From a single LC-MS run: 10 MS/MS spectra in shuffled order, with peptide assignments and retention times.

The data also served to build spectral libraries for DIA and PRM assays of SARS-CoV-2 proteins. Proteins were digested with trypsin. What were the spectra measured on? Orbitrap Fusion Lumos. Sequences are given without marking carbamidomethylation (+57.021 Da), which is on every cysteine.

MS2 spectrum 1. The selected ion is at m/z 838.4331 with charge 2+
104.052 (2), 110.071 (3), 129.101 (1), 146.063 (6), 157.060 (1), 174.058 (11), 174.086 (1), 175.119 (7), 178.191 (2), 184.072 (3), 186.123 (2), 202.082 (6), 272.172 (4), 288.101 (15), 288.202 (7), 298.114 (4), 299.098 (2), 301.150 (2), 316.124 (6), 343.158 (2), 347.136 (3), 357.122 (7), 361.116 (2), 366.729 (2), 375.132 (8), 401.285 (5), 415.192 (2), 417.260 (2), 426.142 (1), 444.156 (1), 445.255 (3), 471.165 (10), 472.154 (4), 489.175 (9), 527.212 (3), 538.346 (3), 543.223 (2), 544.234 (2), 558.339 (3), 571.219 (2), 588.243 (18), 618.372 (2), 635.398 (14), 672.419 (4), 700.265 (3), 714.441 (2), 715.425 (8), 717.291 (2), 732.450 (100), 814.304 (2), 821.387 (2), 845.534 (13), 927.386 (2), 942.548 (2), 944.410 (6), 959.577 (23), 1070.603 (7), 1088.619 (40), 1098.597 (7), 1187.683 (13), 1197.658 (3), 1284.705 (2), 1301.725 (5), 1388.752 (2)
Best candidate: [Acetyl]-MNSNVENLPPHIIR (confidence 0.99)
Fragment ions: 104.052 [imm. M], 110.071 [imm. H], 146.063 [a1], 174.058 [b1], 174.086 [int. NS-CO], 175.119 [y1], 184.072 [int. NS-H2O], 202.082 [int. NS], 288.101 [b2], 288.202 [y2], 298.114 [int. NSN-H2O], 301.150 [int. SNV], 316.124 [int. NSN], 343.158 [int. NVE], 347.136 [a3], 357.122 [b3-H2O], 375.132 [b3], 401.285 [y3], 415.192 [int. NSNV], 445.255 [int. LPPH], 471.165 [b4-H2O], 472.154 [b4-NH3], 489.175 [b4], 538.346 [y4], 558.339 [int. PPHII], 571.219 [b5-NH3], 588.243 [b5], 618.372 [y5-NH3], 635.398 [y5], 700.265 [b6-NH3], 715.425 [y6-NH3], 717.291 [b6], 732.450 [y6], 814.304 [b7-NH3], 845.534 [y7], 927.386 [b8-NH3], 942.548 [y8-NH3], 944.410 [b8], 959.577 [y8], 1070.603 [y9-H2O], 1088.619 [y9], 1187.683 [y10], 1284.705 [y11-NH3], 1301.725 [y11], 1388.752 [y12]
Eluted at 11.6 min

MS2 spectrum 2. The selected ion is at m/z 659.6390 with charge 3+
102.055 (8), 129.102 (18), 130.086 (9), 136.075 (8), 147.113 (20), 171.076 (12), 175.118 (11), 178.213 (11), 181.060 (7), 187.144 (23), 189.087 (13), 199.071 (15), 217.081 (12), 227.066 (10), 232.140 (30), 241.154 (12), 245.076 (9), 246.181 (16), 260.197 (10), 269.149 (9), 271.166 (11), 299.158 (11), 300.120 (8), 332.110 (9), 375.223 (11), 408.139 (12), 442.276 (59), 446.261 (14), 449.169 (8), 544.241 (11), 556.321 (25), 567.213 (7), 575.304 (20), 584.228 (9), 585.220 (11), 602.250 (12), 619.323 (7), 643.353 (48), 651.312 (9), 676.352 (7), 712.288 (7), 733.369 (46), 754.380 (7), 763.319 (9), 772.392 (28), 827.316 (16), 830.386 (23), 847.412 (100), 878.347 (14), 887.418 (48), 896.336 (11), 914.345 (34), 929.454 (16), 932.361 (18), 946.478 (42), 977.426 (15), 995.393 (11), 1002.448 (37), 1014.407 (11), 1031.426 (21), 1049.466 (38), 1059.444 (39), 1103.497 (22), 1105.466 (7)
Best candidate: EDDKNQDSVVNGTEAEVK (confidence 0.99)
Fragment ions: 102.055 [a1], 129.102 [y1-H2O], 130.086 [y1-NH3], 147.113 [y1], 217.081 [a2], 227.066 [b2-H2O], 245.076 [b2], 246.181 [y2], 332.110 [a3], 375.223 [y3], 446.261 [y4], 575.304 [y5], 584.228 [b5-H2O], 585.220 [b5-NH3], 676.352 [y6], 712.288 [b6-H2O], 733.369 [y7], 827.316 [b7-H2O], 830.386 [y8-NH3], 847.412 [y8], 914.345 [b8-H2O], 929.454 [y9-NH3], 932.361 [b8], 946.478 [y9], 1014.407 [b9-NH3], 1031.426 [b9]
Eluted at 5.9 min

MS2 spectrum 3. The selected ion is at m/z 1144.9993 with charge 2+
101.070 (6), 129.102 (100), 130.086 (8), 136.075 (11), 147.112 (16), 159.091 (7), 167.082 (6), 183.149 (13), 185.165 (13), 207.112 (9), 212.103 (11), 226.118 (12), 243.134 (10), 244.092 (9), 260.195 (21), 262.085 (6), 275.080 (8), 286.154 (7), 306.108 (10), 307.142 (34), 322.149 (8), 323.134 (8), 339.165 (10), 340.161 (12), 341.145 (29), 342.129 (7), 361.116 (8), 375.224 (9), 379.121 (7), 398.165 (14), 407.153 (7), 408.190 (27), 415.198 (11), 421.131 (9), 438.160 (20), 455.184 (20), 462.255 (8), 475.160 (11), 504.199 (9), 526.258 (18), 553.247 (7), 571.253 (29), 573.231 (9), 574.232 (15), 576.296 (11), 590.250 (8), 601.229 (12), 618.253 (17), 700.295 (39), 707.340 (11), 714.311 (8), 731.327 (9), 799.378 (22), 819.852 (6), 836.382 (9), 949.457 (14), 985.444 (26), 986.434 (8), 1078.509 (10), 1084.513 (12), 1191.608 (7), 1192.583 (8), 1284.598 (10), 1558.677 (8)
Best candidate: NPQDYINCAEVWVEYTCK (confidence 0.99)
Fragment ions: 101.070 [imm. Q], 129.102 [y1-H2O], 130.086 [y1-NH3], 136.075 [imm. Y], 147.112 [y1], 159.091 [imm. W], 212.103 [b2], 226.118 [int. PQ], 244.092 [int. QD], 262.085 [int. TC], 275.080 [int. NC], 286.154 [int. VW], 307.142 [y2], 322.149 [b3-H2O], 323.134 [b3-NH3], 340.161 [b3], 341.145 [int. PQD], 361.116 [int. CAE], 407.153 [int. QDY], 408.190 [y3], 415.198 [int. EVW], 438.160 [b4-NH3], 455.184 [b4], 475.160 [int. NCAE], 553.247 [y4-H2O], 571.253 [y4], 601.229 [b5-NH3], 618.253 [b5], 700.295 [y5], 714.311 [b6-NH3], 731.327 [b6], 799.378 [y6], 836.382 [y13²⁺], 985.444 [y7], 1084.513 [y8], 1284.598 [y10], 1558.677 [y12]
Eluted at 15.1 min

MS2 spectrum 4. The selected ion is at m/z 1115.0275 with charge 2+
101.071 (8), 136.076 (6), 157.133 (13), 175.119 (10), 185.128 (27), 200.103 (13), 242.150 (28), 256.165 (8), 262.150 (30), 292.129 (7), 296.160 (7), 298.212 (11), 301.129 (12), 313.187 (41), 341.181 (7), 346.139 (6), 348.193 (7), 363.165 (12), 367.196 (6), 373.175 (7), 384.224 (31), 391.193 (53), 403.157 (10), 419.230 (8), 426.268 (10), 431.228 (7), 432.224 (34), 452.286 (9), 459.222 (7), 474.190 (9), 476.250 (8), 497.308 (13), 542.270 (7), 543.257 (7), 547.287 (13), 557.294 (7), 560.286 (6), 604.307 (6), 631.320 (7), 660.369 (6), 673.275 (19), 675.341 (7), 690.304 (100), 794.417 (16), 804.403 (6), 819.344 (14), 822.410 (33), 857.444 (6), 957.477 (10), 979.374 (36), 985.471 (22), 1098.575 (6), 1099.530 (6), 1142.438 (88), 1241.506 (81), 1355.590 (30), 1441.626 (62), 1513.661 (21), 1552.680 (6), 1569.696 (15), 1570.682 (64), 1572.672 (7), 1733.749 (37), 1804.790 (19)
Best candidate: LAIQAYGASIVYCEPSDESR (confidence 0.99)
Fragment ions: 101.071 [imm. Q], 136.076 [imm. Y], 157.133 [a2], 175.119 [y1], 185.128 [b2], 200.103 [int. QA], 242.150 [int. IQ], 262.150 [y2], 292.129 [int. AYG], 298.212 [b3], 313.187 [int. AIQ], 363.165 [int. QAY], 384.224 [int. AIQA], 391.193 [y3], 426.268 [b4], 476.250 [int. IQAY], 497.308 [b5], 660.369 [b6], 673.275 [y6-NH3], 690.304 [y6], 819.344 [y7], 857.444 [b9-H2O], 979.374 [y8], 1142.438 [y9], 1241.506 [y10], 1441.626 [y12], 1569.696 [y14]
Eluted at 12.6 min

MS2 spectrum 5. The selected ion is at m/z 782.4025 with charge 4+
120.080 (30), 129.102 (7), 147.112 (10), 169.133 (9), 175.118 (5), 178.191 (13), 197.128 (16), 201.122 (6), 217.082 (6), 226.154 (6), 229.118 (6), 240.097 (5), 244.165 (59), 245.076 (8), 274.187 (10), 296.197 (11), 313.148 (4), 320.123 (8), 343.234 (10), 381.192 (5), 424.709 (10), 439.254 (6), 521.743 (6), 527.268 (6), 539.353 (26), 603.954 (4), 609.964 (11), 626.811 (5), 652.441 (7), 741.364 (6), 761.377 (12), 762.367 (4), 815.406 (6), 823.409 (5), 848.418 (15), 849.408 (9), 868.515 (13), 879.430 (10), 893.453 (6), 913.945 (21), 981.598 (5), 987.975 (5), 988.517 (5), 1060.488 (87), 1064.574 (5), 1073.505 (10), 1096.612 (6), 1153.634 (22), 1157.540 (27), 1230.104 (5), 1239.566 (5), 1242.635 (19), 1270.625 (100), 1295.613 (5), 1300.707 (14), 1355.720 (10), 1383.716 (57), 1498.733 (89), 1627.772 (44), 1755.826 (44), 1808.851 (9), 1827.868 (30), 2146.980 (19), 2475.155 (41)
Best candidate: RNGAAGPHSPDPLLDEQAFGDLTDLPVVPK (confidence 0.99)
Fragment ions: 120.080 [imm. F], 129.102 [y1-H2O], 147.112 [y1], 169.133 [int. PV-CO], 197.128 [int. PV], 201.122 [int. LD-CO], 217.082 [int. TD], 226.154 [y2-H2O], 229.118 [int. LD], 244.165 [y2], 245.076 [int. DE], 296.197 [int. PVV], 320.123 [int. FGD], 343.234 [y3], 381.192 [b8²⁺], 424.709 [b9²⁺], 439.254 [int. DPLL], 521.743 [b11-H2O²⁺], 527.268 [b6], 539.353 [y5], 626.811 [b13-H2O²⁺], 652.441 [y6], 741.364 [b15-NH3²⁺], 761.377 [b8], 848.418 [b9], 868.515 [y8], 913.945 [b18²⁺], 981.598 [y9], 1060.488 [b11], 1073.505 [b21²⁺], 1096.612 [y10], 1153.634 [y11], 1157.540 [b12], 1242.635 [a13], 1270.625 [b13], 1300.707 [y12], 1355.720 [a14], 1383.716 [b14], 1498.733 [b15], 1627.772 [b16], 1755.826 [b17], 1808.851 [b18-H2O], 2475.155 [b24]
Eluted at 14.2 min

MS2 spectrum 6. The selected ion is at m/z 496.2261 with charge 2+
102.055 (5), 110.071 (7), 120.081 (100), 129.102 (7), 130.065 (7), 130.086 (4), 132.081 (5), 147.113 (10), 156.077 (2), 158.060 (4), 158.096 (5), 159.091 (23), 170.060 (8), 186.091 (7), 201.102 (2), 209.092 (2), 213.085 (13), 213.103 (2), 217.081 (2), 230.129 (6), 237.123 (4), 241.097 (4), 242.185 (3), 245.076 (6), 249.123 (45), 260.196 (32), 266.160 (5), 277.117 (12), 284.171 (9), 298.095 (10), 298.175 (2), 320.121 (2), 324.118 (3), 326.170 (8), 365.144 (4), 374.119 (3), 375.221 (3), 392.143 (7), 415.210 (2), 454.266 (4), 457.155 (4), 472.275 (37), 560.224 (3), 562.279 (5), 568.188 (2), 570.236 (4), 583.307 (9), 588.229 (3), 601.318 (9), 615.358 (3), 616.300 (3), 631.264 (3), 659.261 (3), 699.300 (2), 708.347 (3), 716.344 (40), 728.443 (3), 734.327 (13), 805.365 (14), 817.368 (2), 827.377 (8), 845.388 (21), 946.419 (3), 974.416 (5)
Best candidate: WAGDFMHK (confidence 0.99)
Fragment ions: 110.071 [imm. H], 120.081 [imm. F], 129.102 [y1-H2O], 130.086 [y1-NH3], 147.113 [y1], 159.091 [imm. W], 230.129 [a2], 266.160 [y2-H2O], 284.171 [y2], 320.121 [int. GDF], 415.210 [y3], 562.279 [y4], 734.327 [y6], 805.365 [y7]
Another precursor seems to contribute: FEDEPDLK (2+), giving 260.196 [y2], 277.117 [b2], 375.221 [y3], 392.143 [b3], 472.275 [y4], 601.318 [y5], 716.344 [y6], 845.388 [y7]
Eluted at 6.9 min

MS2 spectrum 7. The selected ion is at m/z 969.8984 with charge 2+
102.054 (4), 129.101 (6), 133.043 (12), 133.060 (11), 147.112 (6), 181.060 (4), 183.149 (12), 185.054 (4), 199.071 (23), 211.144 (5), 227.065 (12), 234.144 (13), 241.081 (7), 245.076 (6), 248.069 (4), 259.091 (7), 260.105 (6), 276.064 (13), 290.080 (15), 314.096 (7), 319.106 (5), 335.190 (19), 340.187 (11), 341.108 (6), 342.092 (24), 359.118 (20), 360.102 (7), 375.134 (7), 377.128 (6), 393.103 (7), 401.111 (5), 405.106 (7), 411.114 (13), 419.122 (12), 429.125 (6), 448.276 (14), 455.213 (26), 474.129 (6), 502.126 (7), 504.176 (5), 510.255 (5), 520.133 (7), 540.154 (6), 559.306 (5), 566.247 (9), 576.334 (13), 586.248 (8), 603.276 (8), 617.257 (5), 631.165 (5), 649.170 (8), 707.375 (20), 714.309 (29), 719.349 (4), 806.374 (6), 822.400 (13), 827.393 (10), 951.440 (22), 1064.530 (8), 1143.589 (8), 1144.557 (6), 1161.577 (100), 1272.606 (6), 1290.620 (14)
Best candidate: EDDCEEPIEDMQLTSK (confidence 0.99)
Fragment ions: 102.054 [a1], 129.101 [y1-H2O], 133.043 [imm. C(cam)], 147.112 [y1], 183.149 [int. PI-CO], 211.144 [int. PI], 227.065 [b2-H2O], 234.144 [y2], 241.081 [int. EE-H2O], 245.076 [b2], 248.069 [int. DC-CO], 259.091 [int. EE], 260.105 [int. MQ], 276.064 [int. DC], 290.080 [int. CE], 335.190 [y3], 340.187 [int. EPI], 342.092 [b3-H2O], 360.102 [b3], 375.134 [int. DMQ], 401.111 [int. CEE-H2O], 405.106 [int. DCE], 419.122 [int. CEE], 448.276 [y4], 455.213 [int. PIED], 502.126 [b4-H2O], 504.176 [int. EDMQ], 520.133 [b4], 559.306 [y5-NH3], 576.334 [y5], 586.248 [int. PIEDM], 631.165 [b5-H2O], 649.170 [b5], 707.375 [y6], 714.309 [int. PIEDMQ], 822.400 [y7], 951.440 [y8], 1064.530 [y9], 1144.557 [y10-NH3], 1161.577 [y10], 1272.606 [y11-H2O], 1290.620 [y11]
Eluted at 10.7 min

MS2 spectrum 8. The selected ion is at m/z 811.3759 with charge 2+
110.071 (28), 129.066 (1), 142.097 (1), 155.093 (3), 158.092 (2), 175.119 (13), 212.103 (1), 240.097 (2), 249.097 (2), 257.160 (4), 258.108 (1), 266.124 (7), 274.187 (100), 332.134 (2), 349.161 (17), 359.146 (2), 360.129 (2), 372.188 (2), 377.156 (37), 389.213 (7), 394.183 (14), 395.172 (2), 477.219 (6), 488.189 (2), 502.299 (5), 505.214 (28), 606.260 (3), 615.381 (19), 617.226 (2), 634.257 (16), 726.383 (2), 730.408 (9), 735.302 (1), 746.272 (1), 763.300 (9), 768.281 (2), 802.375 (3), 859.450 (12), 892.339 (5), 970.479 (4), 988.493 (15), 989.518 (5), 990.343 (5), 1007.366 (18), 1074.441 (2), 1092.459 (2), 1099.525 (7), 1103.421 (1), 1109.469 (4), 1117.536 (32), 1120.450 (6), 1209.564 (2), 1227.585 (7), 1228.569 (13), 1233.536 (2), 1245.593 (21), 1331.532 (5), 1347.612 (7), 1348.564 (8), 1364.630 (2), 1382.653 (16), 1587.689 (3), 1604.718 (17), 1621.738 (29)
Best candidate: [Gln->pyro-Glu]-QQHQEEEDILDVR (confidence 0.99)
Fragment ions: 110.071 [imm. H], 158.092 [y1-NH3], 175.119 [y1], 212.103 [a2], 240.097 [b2], 257.160 [y2-NH3], 258.108 [int. QE], 266.124 [int. QH], 274.187 [y2], 349.161 [a3], 359.146 [b3-H2O], 360.129 [b3-NH3], 372.188 [y3-NH3], 377.156 [b3], 389.213 [y3], 394.183 [int. QHQ], 477.219 [a4], 488.189 [b4-NH3], 502.299 [y4], 505.214 [b4], 606.260 [a5], 615.381 [y5], 617.226 [b5-NH3], 634.257 [b5], 730.408 [y6], 735.302 [a6], 746.272 [b6-NH3], 763.300 [b6], 802.375 [prec-H2O²⁺], 859.450 [y7], 892.339 [b7], 970.479 [y8-H2O], 988.493 [y8], 990.343 [b8-NH3], 1007.366 [b8], 1092.459 [a9], 1099.525 [y9-H2O], 1103.421 [b9-NH3], 1117.536 [y9], 1120.450 [b9], 1227.585 [y10-H2O], 1228.569 [y10-NH3], 1233.536 [b10], 1245.593 [y10], 1331.532 [b11-NH3], 1348.564 [b11], 1364.630 [y11-H2O], 1382.653 [y11], 1621.738 [prec]
Eluted at 9.8 min

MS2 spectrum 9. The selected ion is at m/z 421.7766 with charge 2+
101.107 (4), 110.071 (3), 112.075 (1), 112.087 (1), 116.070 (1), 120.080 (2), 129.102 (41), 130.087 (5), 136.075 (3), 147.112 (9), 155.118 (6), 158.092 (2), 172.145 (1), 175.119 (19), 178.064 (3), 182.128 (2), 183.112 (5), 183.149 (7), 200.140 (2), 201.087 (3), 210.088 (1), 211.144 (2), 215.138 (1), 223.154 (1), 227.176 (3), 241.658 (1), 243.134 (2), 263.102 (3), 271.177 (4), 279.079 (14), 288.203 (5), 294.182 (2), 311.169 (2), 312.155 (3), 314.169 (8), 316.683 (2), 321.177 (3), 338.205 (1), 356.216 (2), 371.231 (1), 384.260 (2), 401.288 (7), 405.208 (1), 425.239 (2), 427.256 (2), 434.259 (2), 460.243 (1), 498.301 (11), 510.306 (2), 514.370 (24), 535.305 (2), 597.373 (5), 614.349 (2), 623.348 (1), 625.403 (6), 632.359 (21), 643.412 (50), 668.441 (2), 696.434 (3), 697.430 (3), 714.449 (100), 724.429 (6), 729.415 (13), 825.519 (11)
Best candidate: KAELLLR (confidence 0.99)
Fragment ions: 101.107 [a1], 112.087 [imm. R-NH3], 158.092 [y1-NH3], 172.145 [a2], 175.119 [y1], 182.128 [b2-H2O], 183.112 [b2-NH3], 200.140 [b2], 201.087 [int. AE], 215.138 [int. EL-CO], 227.176 [int. LL], 243.134 [int. EL], 271.177 [y2-NH3], 288.203 [y2], 311.169 [b3-H2O], 312.155 [b3-NH3], 314.169 [int. AEL], 338.205 [int. ELL-H2O], 356.216 [int. ELL], 384.260 [y3-NH3], 401.288 [y3], 425.239 [b4-NH3], 427.256 [int. AELL], 514.370 [y4], 625.403 [y5-H2O], 643.412 [y5], 696.434 [y6-H2O], 697.430 [y6-NH3], 714.449 [y6]
Eluted at 5.8 min

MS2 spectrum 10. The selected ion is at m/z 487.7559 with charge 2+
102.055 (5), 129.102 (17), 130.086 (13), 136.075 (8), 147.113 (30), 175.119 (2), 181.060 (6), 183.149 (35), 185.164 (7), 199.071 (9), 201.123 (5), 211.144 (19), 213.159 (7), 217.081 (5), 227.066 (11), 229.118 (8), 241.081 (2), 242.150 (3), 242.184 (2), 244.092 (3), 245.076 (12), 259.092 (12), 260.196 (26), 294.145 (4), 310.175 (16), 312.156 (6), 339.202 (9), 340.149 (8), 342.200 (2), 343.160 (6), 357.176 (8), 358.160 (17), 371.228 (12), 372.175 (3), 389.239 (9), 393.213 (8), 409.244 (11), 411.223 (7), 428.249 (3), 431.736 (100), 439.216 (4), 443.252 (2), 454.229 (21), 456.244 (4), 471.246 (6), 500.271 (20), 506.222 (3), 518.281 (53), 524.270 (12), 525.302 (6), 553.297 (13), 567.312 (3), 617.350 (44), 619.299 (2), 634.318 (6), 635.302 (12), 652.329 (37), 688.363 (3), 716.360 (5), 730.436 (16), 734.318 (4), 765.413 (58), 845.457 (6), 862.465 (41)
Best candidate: EDLVEEIK (confidence 0.99)
Fragment ions: 102.055 [a1], 129.102 [y1-H2O], 130.086 [y1-NH3], 147.113 [y1], 217.081 [a2], 227.066 [b2-H2O], 242.184 [y2-H2O], 245.076 [b2], 260.196 [y2], 340.149 [b3-H2O], 342.200 [int. LVE], 358.160 [b3], 371.228 [y3-H2O], 372.175 [int. EEI], 389.239 [y3], 439.216 [b4-H2O], 471.246 [int. LVEE], 500.271 [y4-H2O], 518.281 [y4], 617.350 [y5], 730.436 [y6], 845.457 [y7]
Eluted at 9.0 min